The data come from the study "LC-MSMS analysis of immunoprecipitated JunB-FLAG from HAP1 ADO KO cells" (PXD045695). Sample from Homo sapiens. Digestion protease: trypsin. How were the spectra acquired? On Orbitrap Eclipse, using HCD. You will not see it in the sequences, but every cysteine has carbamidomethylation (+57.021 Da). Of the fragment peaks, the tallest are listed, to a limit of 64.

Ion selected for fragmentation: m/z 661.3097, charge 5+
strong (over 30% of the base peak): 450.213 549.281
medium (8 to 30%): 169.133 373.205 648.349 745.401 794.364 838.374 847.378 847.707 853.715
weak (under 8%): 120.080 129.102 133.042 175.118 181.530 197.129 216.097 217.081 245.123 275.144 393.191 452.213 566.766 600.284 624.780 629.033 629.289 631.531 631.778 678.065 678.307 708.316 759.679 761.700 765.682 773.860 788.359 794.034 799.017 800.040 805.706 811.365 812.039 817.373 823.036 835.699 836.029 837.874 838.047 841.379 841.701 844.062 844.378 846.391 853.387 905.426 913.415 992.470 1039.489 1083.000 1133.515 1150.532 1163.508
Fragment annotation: 120.08 = imm(F), 133.04 = imm(C(cam)), 169.13 = PV-CO internal, 175.12 = y1, 197.13 = PV internal, 216.10 = b2, 217.08 = SE internal, 245.12 = a3, 275.14 = y5++, 373.21 = y7++, 393.19 = y3, 450.21 = y4, 549.28 = y5, 566.77 = b11-H2O++, 648.35 = y6, 745.40 = y7, 800.04 = b21+++, 837.87 = b15-NH3++, 838.37 = b15-NH3++ M+1, 846.39 = b15++, 853.39 = b22+++, 853.72 = b22+++ M+1, 905.43 = y8, 992.47 = y9, 1039.49 = b18-NH3++, 1083.00 = b19-NH3++, 1133.52 = b11-NH3, 1150.53 = b11
Likeliest peptide: QSGTAKISFDDQHFEKFQSESCPVVGMSR (0.90)
Formula: C141H216N40O48S2; Calculated mass: 3301.5132 Da; Precursor error: -0.3 ppm; Matched intensity: 66%; Backbone bonds with an ion: 11 of 28; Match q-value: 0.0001; Protein match: Kinesin-like protein KIF1A (KIF1A, Q12756); Residues: 905-933